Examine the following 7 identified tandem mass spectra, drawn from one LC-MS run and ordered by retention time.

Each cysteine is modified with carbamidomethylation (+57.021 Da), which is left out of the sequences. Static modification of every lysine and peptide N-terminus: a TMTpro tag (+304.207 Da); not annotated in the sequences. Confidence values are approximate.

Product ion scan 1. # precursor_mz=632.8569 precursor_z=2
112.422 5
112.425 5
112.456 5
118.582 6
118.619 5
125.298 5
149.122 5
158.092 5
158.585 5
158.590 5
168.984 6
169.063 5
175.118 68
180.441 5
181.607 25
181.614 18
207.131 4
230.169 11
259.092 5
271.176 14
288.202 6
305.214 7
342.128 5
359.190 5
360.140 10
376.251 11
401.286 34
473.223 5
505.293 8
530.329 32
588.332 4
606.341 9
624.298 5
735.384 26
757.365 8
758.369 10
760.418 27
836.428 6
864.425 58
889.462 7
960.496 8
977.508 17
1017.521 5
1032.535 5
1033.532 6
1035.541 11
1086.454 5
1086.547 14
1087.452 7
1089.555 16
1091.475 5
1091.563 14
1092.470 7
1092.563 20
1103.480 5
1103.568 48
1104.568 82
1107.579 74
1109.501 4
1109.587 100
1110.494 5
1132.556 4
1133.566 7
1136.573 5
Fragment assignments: y1 = 175.118, y2 = 288.202, y3 = 401.286, y4 = 530.329, y6 = 760.418, y7 = 889.462, b1 = 376.251, b2 = 505.293, b3 = 606.341, b4 = 735.384, b5 = 864.425, b6 = 977.508, y1-17 = 158.092, y2-17 = 271.176, b3-18 = 588.332, a5 = 836.428, int(ETE-18) = 342.128, int(ETE) = 360.140, int(TEEL) = 473.223, whole tag = 305.214
Peptide call: AETEELIR (99%)
Calculated monoisotopic mass: 1263.6995 Da
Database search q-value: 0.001
Organism: Homo sapiens
Stretches of unproven order: none

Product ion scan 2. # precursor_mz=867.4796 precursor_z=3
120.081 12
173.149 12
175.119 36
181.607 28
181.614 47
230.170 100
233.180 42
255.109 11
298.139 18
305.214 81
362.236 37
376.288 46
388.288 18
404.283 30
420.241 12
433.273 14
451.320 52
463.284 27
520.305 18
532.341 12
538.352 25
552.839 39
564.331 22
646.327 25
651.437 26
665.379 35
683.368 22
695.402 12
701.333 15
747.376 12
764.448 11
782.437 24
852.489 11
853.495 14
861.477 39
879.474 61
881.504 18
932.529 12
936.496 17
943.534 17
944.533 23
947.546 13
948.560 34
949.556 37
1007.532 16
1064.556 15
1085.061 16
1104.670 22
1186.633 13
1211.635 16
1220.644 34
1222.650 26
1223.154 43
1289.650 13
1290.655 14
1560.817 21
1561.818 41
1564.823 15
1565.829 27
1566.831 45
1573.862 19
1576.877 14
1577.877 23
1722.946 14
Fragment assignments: y1 = 451.320, y2 = 538.352, y3 = 651.437, y6 = 948.560, y7 = 1104.670, y7(2+) = 552.839, y10(2+) = 695.402, y14(2+) = 861.477, b1 = 362.236, b2 = 463.284, b3 = 564.331, b4 = 665.379, b5 = 764.448, b6 = 879.474, b7 = 936.496, b8 = 1007.532, b9 = 1064.556, y12-17 = 1576.877, int(PAE) = 298.139, imm. F = 120.081, whole tag = 305.214, y6+i = 949.556, y12-17+i = 1577.877
Peptide call: GTTTVDGAGFGIDRPAELSK (99%)
Calculated monoisotopic mass: 2599.4103 Da
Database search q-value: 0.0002
Organism: Homo sapiens
Stretches of unproven order: G11-D13, P15-E17

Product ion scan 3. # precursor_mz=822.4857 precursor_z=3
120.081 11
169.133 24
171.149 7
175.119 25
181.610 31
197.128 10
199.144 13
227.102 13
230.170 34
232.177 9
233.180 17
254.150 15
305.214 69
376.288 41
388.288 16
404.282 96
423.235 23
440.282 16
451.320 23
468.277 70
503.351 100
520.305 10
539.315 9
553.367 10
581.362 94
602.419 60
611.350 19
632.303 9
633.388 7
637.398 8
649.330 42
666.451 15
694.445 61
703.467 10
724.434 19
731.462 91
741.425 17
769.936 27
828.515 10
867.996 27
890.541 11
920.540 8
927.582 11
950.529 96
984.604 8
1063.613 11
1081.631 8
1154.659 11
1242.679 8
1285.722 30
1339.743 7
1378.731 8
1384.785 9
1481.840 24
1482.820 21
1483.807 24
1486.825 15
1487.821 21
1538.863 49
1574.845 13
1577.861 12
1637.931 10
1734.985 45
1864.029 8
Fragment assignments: y1 = 175.119, y3 = 423.235, y5 = 649.330, y6 = 1081.631, y8 = 1285.722, y9 = 1384.785, y10 = 1481.840, y10(2+) = 741.425, y11 = 1538.863, y11(2+) = 769.936, y12 = 1637.931, y13 = 1734.985, y13(2+) = 867.996, y14 = 1864.029, b1 = 404.282, b2 = 503.351, b3 = 602.419, b4 = 731.462, b5 = 828.515, b6 = 927.582, b7 = 984.604, y5-17 = 632.303, y6-18 = 1063.613, a1 = 376.288, a4 = 703.467, int(PV-28) = 169.133, int(VV-28) = 171.149, int(PV) = 197.128, int(VV) = 199.144, int(EP) = 227.102, int(PVG) = 254.150, int(GFK) = 637.398, imm. F = 120.081, whole tag = 305.214
Peptide call: VVVEPVGPVGFKPETFR (99%)
Calculated monoisotopic mass: 2464.4339 Da
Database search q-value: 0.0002
Organism: Homo sapiens
Stretches of unproven order: G10-F11, P13-E14, T15-F16

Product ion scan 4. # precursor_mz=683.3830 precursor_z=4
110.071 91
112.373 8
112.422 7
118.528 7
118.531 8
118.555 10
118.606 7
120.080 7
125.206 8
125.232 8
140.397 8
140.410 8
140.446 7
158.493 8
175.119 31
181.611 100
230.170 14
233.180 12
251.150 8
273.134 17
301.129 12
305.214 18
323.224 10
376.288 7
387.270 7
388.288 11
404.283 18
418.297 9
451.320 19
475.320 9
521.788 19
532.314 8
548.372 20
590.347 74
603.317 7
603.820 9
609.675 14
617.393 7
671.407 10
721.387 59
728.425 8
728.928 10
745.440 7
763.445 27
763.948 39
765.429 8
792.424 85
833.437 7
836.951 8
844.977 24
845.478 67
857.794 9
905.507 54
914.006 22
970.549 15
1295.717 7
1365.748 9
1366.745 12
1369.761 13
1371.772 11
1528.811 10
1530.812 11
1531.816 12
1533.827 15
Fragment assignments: y1 = 175.119, y3 = 387.270, y6 = 745.440, y10(2+) = 763.445, y11(2+) = 844.977, b1 = 404.283, b2 = 475.320, b3 = 590.347, b4 = 721.387, b5 = 792.424, b6 = 905.507, b7(2+) = 521.788, b8(2+) = 603.317, a1 = 376.288, parent(2+) = 1365.748, int(LH) = 251.150, int(HY-28) = 273.134, int(HY) = 301.129, imm. H = 110.071, whole tag = 305.214, b8(2+)+i = 603.820, y10(2+)+i = 763.948
Peptide call: VADMALHYANKYNIMLVR (99%)
Calculated monoisotopic mass: 2729.5006 Da
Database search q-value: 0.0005
Organism: Homo sapiens
Stretches of unproven order: A9-Y12, N13-M15, L16-V17

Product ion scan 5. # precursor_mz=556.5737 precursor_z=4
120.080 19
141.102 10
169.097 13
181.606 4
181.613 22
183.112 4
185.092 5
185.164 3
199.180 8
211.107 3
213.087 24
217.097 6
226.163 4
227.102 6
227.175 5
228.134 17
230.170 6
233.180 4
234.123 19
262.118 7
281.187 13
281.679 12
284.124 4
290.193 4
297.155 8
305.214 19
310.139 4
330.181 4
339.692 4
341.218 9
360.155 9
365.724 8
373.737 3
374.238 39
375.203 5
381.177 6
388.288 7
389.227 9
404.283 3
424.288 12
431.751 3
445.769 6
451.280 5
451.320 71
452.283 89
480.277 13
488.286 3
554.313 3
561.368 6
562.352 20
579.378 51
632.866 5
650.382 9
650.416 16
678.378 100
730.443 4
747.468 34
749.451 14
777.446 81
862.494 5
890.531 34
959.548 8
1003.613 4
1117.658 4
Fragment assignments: y1 = 451.320, y1(2+) = 226.163, y2 = 579.378, y2(2+) = 290.193, y3 = 650.416, y4 = 747.468, y4(2+) = 374.238, y5 = 862.494, y5(2+) = 431.751, y6 = 959.548, y6(2+) = 480.277, b1 = 452.283, b3 = 678.378, b4 = 777.446, b5 = 890.531, b6 = 1003.613, b7 = 1117.658, y2-18 = 561.368, y2-17 = 562.352, y2-17(2+) = 281.679, y4-17 = 730.443, y4-17(2+) = 365.724, a1 = 424.288, a3 = 650.382, a4 = 749.451, int(PA-28) = 141.102, int(PA) = 169.097, int(PD-28) = 185.092, int(II-28) = 199.180, int(PD) = 213.087, int(PE) = 227.102, int(II) = 227.175, int(IN) = 228.134, int(NF-28) = 234.123, int(NF) = 262.118, int(DPA) = 284.124, int(PAQ) = 297.155, int(PDP) = 310.139, int(IIN) = 341.218, int(FPD) = 360.155, int(INF) = 375.203, int(PDPA) = 381.177, int(IINF) = 488.286, imm. F = 120.080, whole tag = 305.214
Peptide call: FPEVIINFPDPAQK (99%)
Calculated monoisotopic mass: 2222.2596 Da
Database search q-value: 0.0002
Organism: Homo sapiens
Stretches of unproven order: P2-E3

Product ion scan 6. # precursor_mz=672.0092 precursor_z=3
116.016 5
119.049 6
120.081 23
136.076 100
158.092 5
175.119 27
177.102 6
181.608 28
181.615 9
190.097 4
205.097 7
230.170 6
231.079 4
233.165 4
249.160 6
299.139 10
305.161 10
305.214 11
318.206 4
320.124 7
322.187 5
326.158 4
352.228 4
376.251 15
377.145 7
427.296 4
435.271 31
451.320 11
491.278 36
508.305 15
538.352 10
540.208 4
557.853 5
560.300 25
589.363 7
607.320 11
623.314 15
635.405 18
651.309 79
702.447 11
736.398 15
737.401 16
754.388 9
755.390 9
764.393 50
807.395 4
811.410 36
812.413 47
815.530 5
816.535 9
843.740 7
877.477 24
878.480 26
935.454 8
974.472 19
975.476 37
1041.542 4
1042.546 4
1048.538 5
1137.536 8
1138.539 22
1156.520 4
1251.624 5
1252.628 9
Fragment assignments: y1 = 175.119, y2 = 322.187, y3 = 435.271, y5 = 607.320, y6 = 754.388, y7 = 811.410, y8 = 974.472, y9 = 1137.536, b1 = 376.251, b2 = 491.278, b3 = 651.309, b4 = 764.393, b5 = 877.477, y1-17 = 158.092, y2-17 = 305.161, a3 = 623.314, a4 = 736.398, int(GF-28) = 177.102, int(GF) = 205.097, int(FGD) = 320.124, int(GFGD) = 377.145, imm. F = 120.081, imm. Y = 136.076, whole tag = 305.214, b5+i = 878.480
Peptide call: ADCILYYGFGDIFR (99%)
Calculated monoisotopic mass: 2012.9991 Da
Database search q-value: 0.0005
Organism: Homo sapiens
Stretches of unproven order: G10-D11

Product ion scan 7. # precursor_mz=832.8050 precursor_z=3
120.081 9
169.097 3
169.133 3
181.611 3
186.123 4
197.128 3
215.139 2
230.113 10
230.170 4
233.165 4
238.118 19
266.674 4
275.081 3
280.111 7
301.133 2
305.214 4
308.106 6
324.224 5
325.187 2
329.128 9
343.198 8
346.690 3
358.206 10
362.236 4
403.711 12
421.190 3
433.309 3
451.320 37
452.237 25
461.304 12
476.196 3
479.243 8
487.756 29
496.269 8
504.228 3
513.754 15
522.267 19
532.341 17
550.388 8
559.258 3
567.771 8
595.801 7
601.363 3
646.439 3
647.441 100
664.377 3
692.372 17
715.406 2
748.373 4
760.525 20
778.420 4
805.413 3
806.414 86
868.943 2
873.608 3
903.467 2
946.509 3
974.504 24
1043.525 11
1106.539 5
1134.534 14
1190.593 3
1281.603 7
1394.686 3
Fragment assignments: y1 = 451.320, y2 = 550.388, y3 = 647.441, y3(2+) = 324.224, y4 = 760.525, y5 = 873.608, b1 = 362.236, b2 = 461.304, b3 = 532.341, b4 = 692.372, b5 = 806.414, b6 = 903.467, b7 = 974.504, b8 = 1134.534, b9 = 1281.603, b10 = 1394.686, a2 = 433.309, a4 = 664.377, a5 = 778.420, a7 = 946.509, a8 = 1106.539, int(PA) = 169.097, int(PV-28) = 169.133, int(PV) = 197.128, int(IT) = 215.139, int(TQ) = 230.113, int(CN) = 275.081, int(CF-28) = 280.111, int(CF) = 308.106, int(ITQ-18) = 325.187, int(PAC) = 329.128, int(ITQ) = 343.198, int(CFI) = 421.190, int(PACF) = 476.196, imm. F = 120.081, whole tag = 305.214
Peptide call: GVACNPACFITQLLPVK (99%)
Calculated monoisotopic mass: 2495.3890 Da
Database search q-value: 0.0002
Organism: Homo sapiens
Stretches of unproven order: T11-Q12

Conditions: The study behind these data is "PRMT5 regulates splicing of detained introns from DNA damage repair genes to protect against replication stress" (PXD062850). The sample under study is from Homo sapiens. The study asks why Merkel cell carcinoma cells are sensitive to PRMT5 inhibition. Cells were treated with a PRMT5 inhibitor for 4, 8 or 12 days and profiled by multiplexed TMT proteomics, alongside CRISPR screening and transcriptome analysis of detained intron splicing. Conditions of this sample: material: Merkel cell carcinoma cells. The peptides come from proteins digested with trypsin. Which instrument and fragmentation? Orbitrap Eclipse and HCD.